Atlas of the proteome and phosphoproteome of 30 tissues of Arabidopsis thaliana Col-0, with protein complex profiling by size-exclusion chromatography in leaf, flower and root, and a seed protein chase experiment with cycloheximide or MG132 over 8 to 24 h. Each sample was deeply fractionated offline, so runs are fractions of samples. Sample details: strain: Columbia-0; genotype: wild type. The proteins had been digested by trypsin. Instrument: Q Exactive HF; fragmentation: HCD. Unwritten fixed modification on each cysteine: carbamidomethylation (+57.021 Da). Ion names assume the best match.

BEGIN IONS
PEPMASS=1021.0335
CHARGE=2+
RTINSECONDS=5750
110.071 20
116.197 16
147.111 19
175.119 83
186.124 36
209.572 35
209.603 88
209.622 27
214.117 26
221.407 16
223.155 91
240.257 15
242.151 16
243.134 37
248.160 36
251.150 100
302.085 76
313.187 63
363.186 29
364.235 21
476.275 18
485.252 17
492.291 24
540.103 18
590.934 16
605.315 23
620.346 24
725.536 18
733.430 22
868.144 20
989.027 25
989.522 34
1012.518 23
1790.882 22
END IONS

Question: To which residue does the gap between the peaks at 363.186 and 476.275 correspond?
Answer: Taking the difference yields 113.089, in agreement with leucine or isoleucine (L/I), residue mass 113.084.

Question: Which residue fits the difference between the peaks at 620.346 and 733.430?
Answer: The separation is 113.084, consistent with leucine or isoleucine (L/I) at residue mass 113.084.

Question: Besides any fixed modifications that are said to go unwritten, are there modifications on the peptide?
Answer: Yes - oxidation on M9.

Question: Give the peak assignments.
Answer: 110.071: H immonium, 147.111: y1, 223.155: a2, 248.160: y2, 251.150: b2, 363.186: y3, 364.235: b3, 476.275: y4, 492.291: b4, 605.315: y5, 620.346: b5, 733.430: b6, 989.027: prec-CH4SO++, 989.522: prec-CH4SO++ isotope, 1012.518: prec-NH3++

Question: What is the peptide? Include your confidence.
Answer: HILQQLETM[Oxidation]NIVELDTK (0.99)

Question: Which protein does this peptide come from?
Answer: Small ribosomal subunit protein eS19z (RPS19A, Q9SGA6), residues 103 to 119 (other genes whose proteins hold it: 1).

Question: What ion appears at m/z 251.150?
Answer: Peak at m/z 251.150, assigned b2: the first 2 residues (HI), charge 1+.

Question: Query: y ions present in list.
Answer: y1, y2, y3, y4 and y5.

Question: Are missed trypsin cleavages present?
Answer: None present.